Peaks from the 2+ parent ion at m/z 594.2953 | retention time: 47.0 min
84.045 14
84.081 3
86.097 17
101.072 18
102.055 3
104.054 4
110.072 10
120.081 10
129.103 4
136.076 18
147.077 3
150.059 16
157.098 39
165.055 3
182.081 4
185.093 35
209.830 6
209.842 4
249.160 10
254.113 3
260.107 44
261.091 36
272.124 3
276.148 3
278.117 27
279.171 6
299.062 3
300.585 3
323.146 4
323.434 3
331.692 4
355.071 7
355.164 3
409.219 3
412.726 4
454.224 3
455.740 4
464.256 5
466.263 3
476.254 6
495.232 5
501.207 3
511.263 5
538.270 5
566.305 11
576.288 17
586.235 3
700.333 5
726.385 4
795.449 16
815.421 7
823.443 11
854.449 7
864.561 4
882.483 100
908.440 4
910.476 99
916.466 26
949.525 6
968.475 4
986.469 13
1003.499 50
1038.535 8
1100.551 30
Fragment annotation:
y1 +M: 150.059
y2 +Q: 278.117
y7: 815.421
y8 +T: 916.466
y9 +S: 1003.499
y10 +P: 1100.551
b2 +SP: 185.093
b3 +S: 272.124
b7: 700.333
b9 +PI: 910.476
b9 2+: 455.740
b10 +Q: 1038.535
y2-H2O: 260.107
y2-NH3: 261.091
y9-NH3: 986.469
b3-H2O: 254.113
b4-H2O: 355.164
b10-NH3 2+: 511.263
a2: 157.098
a9: 882.483
imm(Q-NH3): 84.045
imm(L/I): 86.097
imm(Q): 101.072
imm(M): 104.054
Peptide: SPSTNRGPIQM [0.99]
Explained intensity: 72%
Protein's organism: Homo sapiens
Precursor neutral mass: 1186.576 Da
Order not fixed by the main ion series: N5-G7, P8-I9

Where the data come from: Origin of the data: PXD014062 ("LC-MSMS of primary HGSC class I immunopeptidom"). Sampled organism(s): Homo sapiens. Sample details: material: ovarian tumor tissue; clinical group: high-grade serous ovarian carcinoma; extract: MHC class I immunoprecipitated peptides (W6/32). The analysis was done without digesting the sample with a protease. These spectra were measured on Q Exactive HF.